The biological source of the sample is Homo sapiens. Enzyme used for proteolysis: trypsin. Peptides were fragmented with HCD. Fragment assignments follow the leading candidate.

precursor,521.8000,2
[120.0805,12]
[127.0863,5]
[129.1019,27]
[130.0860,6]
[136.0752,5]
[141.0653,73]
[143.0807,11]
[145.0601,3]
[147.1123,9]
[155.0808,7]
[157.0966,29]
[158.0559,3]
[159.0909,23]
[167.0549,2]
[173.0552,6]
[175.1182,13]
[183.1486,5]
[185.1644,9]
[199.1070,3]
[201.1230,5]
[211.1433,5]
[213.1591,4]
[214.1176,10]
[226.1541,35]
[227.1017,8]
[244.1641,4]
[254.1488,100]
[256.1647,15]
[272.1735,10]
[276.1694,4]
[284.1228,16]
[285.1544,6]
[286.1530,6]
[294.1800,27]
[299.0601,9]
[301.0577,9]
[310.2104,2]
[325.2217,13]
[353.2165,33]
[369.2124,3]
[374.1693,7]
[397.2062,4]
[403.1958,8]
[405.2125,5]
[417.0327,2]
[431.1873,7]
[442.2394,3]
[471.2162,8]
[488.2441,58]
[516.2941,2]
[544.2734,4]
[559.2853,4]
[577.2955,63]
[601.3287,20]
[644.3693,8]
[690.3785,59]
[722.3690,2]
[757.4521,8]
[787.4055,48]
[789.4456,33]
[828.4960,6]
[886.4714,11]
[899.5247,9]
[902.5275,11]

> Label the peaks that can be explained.
147.1123 y1 +K; 294.1800 y2 +F; 577.2955 y5 +GPE; 690.3785 y6 +L; 789.4456 y7 +V; 902.5275 y8 +L; 141.0653 b1 +(+43.01)-P; 254.1488 b2 +L; 353.2165 b3 +V; 129.1019 y1-H2O; 130.0860 y1-NH3; 276.1694 y2-H2O; 405.2125 y3-H2O; 559.2853 y5-H2O; 226.1541 a2; 325.2217 a3; 127.0863 int. GP-CO; 155.0808 int. GP; 185.1644 int. LV-CO; 199.1070 int. PE-CO; 213.1591 int. LV; 227.1017 int. PE; 284.1228 int. GPE; 374.1693 int. PEF; 397.2062 int. LGPE; 431.1873 int. GPEF; 120.0805 imm(F)

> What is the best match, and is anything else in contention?
(+43.01)-PLVLGPEFK (99%)

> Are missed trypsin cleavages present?
Zero missed sites.

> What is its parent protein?
N-acetylgalactosaminyltransferase 7 (GALNT7, Q86SF2), residues 155 to 163.